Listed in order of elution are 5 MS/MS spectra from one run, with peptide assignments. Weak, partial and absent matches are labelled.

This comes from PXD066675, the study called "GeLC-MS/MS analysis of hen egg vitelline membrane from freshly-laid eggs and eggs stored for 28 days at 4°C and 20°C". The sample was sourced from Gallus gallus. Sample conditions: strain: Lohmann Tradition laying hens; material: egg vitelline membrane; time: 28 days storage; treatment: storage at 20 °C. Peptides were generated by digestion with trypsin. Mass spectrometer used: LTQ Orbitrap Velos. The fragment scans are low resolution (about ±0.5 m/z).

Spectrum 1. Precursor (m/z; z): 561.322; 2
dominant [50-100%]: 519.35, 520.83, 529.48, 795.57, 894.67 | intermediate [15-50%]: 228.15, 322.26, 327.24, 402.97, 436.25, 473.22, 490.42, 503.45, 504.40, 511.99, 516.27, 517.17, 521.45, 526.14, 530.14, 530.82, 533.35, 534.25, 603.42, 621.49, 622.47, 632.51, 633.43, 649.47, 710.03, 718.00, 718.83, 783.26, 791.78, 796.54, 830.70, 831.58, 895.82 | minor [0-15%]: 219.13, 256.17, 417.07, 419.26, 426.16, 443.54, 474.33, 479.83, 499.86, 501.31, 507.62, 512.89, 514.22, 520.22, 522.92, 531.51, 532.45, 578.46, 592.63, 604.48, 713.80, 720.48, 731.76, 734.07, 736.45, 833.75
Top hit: VKVYLPQM(+15.99)K
Probability: 60%
Close rivals: VKVYLP(+15.99)QMK [10%]
Positional isomers that this scan does not fully resolve.
Marked peaks, taking the likeliest candidate: 519.35 y(4), 632.51 y(5), 795.57 y(6), 894.67 y(7), 511.99 y(8)^2+, 228.15 b(2), 327.24 b(3), 490.42 b(4), 603.42 b(5), 520.22 y(4) 13C, 604.48 b(5) 13C, 633.43 y(5) 13C, 796.54 y(6) 13C, 895.82 y(7) 13C

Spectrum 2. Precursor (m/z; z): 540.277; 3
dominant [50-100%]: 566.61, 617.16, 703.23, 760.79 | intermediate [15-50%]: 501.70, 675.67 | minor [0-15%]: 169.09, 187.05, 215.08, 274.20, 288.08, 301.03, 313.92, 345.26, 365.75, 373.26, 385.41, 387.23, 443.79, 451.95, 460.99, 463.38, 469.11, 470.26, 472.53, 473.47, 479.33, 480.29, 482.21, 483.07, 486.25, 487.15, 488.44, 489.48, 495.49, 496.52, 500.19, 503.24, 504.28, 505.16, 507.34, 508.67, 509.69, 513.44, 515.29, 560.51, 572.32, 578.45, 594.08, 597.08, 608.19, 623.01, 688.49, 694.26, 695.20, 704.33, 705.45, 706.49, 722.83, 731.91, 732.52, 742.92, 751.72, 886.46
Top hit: VDD(+57.02)TSSAFITPRPR
Probability: 75%
Close rivals: none close
Marked peaks: 886.46 y(7), 443.79 y(7)^2+, 479.33 y(8)^2+, 566.61 y(10)^2+, 617.16 y(11)^2+, 703.23 y(12)^2+, 469.11 y(12)^3+, 760.79 y(13)^2+, 215.08 b(2), 387.23 b(3), 751.72 y(13)-H2O^2+, 488.44 b(4) or b(9)-H2O^2+, 507.34 y(4)-H2O or y(13)^3+, 694.26 y(12)-H2O^2+ or y(12)-NH3^2+

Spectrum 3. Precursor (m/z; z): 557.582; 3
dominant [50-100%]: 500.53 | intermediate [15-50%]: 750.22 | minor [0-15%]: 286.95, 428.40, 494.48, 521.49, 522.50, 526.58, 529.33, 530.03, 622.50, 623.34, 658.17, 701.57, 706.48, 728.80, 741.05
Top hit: GDPSAWSWGAEAH(+57.02)SR
Probability: 25%
Close rivals: GDPSAWSWGAE(+57.02)AHSR [15%]
Positional isomers that this scan does not fully resolve.
Marked peaks, taking the likeliest candidate: 529.33 y(9)^2+, 622.50 y(10)^2+, 658.17 y(11)^2+, 750.22 y(13)^2+, 500.53 y(13)^3+

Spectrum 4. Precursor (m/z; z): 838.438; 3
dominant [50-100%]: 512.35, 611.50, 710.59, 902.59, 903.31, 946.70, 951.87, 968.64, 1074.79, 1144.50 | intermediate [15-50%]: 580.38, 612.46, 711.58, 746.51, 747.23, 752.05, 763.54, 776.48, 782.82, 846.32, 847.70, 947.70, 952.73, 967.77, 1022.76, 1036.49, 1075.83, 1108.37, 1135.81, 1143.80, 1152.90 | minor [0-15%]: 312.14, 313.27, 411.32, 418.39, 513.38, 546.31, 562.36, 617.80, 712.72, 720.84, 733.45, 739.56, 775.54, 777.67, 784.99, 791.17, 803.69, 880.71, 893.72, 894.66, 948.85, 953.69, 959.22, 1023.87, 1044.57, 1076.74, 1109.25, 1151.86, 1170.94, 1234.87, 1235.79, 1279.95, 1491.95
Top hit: (+57.02)-AVAGSHPVAVQC(+57.02)QEAQLVVTVHR
Probability: 60%
Close rivals: AVAGSH(+57.02)PVAVQC(+57.02)QEAQLVVTVHR [5%]
Positional isomers that this scan does not fully resolve.
Marked peaks, taking the likeliest candidate: 312.14 y(2), 411.32 y(3), 512.35 y(4), 611.50 y(5), 710.59 y(6), 951.87 y(8), 1022.76 y(9), 1151.86 y(10), 1279.95 y(11), 720.84 y(12)^2+, 967.77 y(17)^2+, 1036.49 y(18)^2+, 1108.37 y(20)^2+, 1143.80 y(21)^2+, 580.38 b(6), 776.48 b(8), 847.70 b(9), 946.70 b(10), 1074.79 b(11), 1234.87 b(12), 617.80 b(12)^2+, 1491.95 b(14), 746.51 b(14)^2+, 846.32 b(16)^2+, 902.59 b(17)^2+, 562.36 b(6)-H2O, 893.72 b(17)-H2O^2+, 513.38 y(4) 13C, 612.46 y(5) 13C, 711.58 y(6) 13C, 777.67 b(8) 13C, 947.70 b(10) 13C, 952.73 y(8) 13C, 1023.87 y(9) 13C, 1075.83 b(11) 13C, 1235.79 b(12) 13C

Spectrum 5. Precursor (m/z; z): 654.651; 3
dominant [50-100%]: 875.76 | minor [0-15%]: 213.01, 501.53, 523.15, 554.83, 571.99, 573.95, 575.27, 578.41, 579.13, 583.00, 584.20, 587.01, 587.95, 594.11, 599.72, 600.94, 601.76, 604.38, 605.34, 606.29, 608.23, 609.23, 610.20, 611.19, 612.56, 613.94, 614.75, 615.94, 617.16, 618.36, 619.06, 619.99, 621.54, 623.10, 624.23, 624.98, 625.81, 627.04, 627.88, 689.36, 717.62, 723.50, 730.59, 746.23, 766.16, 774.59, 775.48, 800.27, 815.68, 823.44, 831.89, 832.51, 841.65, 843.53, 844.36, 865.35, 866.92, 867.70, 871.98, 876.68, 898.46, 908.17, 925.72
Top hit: no peptide assigned